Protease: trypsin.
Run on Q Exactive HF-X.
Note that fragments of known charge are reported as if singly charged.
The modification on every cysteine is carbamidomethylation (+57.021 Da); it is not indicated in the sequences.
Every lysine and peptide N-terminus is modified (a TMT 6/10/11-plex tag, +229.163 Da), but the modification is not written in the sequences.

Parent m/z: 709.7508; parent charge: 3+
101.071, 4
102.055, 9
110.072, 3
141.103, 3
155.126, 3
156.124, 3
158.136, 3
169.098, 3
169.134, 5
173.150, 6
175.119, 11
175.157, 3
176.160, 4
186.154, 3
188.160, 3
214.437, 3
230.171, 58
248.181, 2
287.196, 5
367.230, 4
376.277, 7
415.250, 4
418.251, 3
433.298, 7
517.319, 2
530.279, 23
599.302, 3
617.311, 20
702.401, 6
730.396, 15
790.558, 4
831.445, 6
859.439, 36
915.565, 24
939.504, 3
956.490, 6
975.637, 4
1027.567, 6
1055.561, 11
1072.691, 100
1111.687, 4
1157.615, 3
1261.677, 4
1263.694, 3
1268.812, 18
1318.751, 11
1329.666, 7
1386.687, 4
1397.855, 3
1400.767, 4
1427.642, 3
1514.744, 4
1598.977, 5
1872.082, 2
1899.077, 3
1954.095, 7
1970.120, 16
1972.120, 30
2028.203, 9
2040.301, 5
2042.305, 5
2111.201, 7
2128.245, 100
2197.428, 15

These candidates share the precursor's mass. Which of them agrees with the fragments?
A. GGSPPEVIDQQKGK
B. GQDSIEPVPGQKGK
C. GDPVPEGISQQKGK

Answer B: GQDSIEPVPGQKGK. Ion types: b and y; matched: 4 for A, 15 for B and 4 for C.

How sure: near certain
What each peak is: imm. Q (101.071), imm. E (102.055), cleaved tag (230.171), b1 (287.196), y1 (376.277), b2 (415.250), y2 (433.298), b3 (530.279), b4-H2O (599.302), b4 (617.311), a5 (702.401), b5 (730.396), y3 (790.558), a6 (831.445), b6 (859.439), b7 (956.490), y5 (975.637), a8 (1027.567), b8 (1055.561), y6 (1072.691), y8 (1268.812), y9 (1397.855)